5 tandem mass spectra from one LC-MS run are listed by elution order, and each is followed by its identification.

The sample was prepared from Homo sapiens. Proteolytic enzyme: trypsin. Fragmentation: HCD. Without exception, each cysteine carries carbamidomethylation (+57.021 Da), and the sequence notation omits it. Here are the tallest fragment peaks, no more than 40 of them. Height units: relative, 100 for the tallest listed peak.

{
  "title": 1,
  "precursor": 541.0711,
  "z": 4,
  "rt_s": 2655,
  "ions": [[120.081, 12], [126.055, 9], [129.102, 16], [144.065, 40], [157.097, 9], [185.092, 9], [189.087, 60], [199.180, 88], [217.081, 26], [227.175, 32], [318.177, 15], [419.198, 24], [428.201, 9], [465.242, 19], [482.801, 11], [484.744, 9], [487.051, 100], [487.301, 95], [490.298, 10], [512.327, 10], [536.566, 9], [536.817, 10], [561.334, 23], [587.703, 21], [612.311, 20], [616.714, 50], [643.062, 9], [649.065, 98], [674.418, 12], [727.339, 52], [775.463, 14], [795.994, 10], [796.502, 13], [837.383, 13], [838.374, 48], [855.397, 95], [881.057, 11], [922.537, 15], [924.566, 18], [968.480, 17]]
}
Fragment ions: y4 (490.298), y5 (561.334), y6 (674.418), y7 (775.463), y8 (922.537), y14^2+ (795.994), y16^2+ (881.057), y16^3+ (587.703), y17^2+ (924.566), y17^3+ (616.714), y18^3+ (649.065), y18^4+ (487.051), b2 (217.081), y1-H2O (129.102), a2 (189.087), parent-H2O^4+ (536.566), parent-NH3^4+ (536.817), immonium F (120.081), y18^4+ 13C (487.301), y14^2+ 13C (796.502)
Assignment: DTPSGISKVKILFTLAKQSK
Posterior probability: 0.90
Formula: C98H169N25O29 | Precursor error: +1.6 ppm | Bond coverage: 9 of 19 | Measured neutral mass: 2160.255 Da

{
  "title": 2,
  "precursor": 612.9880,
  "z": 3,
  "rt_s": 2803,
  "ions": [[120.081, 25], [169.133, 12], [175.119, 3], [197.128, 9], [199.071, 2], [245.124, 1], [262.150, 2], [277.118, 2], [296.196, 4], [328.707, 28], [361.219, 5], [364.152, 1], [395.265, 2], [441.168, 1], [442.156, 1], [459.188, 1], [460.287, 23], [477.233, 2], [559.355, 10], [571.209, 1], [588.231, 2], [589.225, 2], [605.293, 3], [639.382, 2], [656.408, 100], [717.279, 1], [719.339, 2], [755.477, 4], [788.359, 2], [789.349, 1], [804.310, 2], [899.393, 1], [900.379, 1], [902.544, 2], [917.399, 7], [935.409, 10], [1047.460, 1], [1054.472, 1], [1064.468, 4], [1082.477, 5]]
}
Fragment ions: y1 (175.119), y2 (262.150), y3 (361.219), y4 (460.287), y5 (559.355), y6 (656.408), y6^2+ (328.707), y7 (755.477), y8 (902.544), b4 (477.233), b5 (605.293), b7 (719.339), b9 (935.409), b10 (1082.477), y2-NH3 (245.124), y6-NH3 (639.382), b8-H2O (788.359), b9-H2O (917.399), b10-H2O (1064.468), VP-CO internal (169.133), VP internal (197.128), FE internal (277.118), VPV internal (296.196), SFE internal (364.152), VPVV internal (395.265), immonium F (120.081)
Assignment: LSFEQGGSEFVPVVVSR
Posterior probability: 0.99
Formula: C83H129N21O26 | Precursor error: +0.2 ppm | Bond coverage: 11 of 16 | Measured neutral mass: 1835.942 Da

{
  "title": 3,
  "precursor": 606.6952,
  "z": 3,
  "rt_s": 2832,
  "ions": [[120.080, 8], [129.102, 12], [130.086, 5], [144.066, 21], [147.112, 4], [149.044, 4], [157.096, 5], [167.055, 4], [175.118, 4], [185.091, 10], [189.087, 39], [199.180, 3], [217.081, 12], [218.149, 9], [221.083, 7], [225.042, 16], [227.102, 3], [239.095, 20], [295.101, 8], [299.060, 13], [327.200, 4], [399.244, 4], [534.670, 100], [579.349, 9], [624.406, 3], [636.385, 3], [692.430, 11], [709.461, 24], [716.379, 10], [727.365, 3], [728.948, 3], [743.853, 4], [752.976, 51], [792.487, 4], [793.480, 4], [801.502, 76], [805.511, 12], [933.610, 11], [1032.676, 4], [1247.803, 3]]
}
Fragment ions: y1 (147.112), y2 (218.149), y5 (579.349), y6 (692.430), y7 (805.511), y8 (933.610), y9 (1032.676), y11 (1247.803), y11^2+ (624.406), y13^2+ (709.461), y14^2+ (752.976), y15^2+ (801.502), y15^3+ (534.670), b2 (217.081), y1-H2O (129.102), y1-NH3 (130.086), y15-H2O^2+ (792.487), a2 (189.087), PS-CO internal (157.096), PS internal (185.091), immonium F (120.080)
Assignment: DTPSGISKVKILFTLAK
Posterior probability: 0.99
Formula: C84H144N20O24 | Precursor error: -1.4 ppm | Bond coverage: 11 of 16 | Measured neutral mass: 1817.064 Da

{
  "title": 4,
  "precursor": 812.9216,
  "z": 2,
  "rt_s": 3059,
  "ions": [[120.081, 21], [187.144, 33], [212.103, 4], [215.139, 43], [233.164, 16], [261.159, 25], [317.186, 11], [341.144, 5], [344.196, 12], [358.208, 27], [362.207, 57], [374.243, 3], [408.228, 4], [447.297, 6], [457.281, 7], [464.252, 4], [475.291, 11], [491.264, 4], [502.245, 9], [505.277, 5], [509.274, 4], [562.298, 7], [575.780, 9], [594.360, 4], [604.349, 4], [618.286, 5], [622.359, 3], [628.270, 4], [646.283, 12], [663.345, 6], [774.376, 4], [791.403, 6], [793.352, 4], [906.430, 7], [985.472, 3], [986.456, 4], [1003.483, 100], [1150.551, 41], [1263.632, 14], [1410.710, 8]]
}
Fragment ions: y3 (358.208), y4 (505.277), y5 (562.298), y6 (663.345), y7 (791.403), y8 (906.430), y9 (1003.483), y9^2+ (502.245), y10 (1150.551), y10^2+ (575.780), y11 (1263.632), y12 (1410.710), b2 (215.139), b3 (362.207), b4 (475.291), b5 (622.359), y7-NH3 (774.376), y9-H2O (985.472), y9-NH3 (986.456), b3-H2O (344.196), b4-H2O (457.281), b5-H2O (604.349), a2 (187.144), a4 (447.297), a5 (594.360), PN internal (212.103), LF-CO internal (233.164), LF internal (261.159), PN(+0.98)Q internal (341.144), LFL internal (374.243), FLF internal (408.228), PN(+0.98)QTGF internal (646.283), immonium F (120.081)
Assignment: TLFLFPN(+0.98)QTGFPNK
Posterior probability: 0.98
Formula: C78H113N17O21 | Precursor error: -0.6 ppm | Bond coverage: 10 of 13 | Measured neutral mass: 1623.829 Da

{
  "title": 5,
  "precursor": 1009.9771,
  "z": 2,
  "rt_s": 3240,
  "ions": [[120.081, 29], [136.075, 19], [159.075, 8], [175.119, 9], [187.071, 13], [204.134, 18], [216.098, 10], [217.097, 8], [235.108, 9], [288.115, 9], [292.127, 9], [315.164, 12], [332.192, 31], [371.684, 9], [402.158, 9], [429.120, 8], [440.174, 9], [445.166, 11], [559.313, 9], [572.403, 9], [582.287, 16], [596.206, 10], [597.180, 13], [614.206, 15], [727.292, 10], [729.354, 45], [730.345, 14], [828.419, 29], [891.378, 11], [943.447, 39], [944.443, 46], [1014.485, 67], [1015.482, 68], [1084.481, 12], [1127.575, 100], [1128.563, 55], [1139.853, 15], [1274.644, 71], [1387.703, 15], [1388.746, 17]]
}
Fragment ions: y2 (204.134), y3 (332.192), y5 (582.287), y6 (729.354), y7 (828.419), y8 (943.447), y9 (1014.485), y10 (1127.575), y11 (1274.644), y12 (1387.703), b2 (187.071), b3 (288.115), b4 (402.158), b8 (891.378), y3-NH3 (315.164), b6-NH3 (614.206), b7-NH3 (727.292), a2 (159.075), TN internal (216.098), FS-H2O internal (217.097), FS internal (235.108), YQ internal (292.127), TNND internal (445.166), immonium F (120.081), immonium Y (136.075), y8 13C (944.443), y9 13C (1015.482)
Assignment: GETNNDLFLADVFSYQGK isolated at M+1
Posterior probability: 0.90
Formula: C90H132N22O31 | Bond coverage: 13 of 17 | Measured neutral mass: 2017.940 Da (M+1 peak)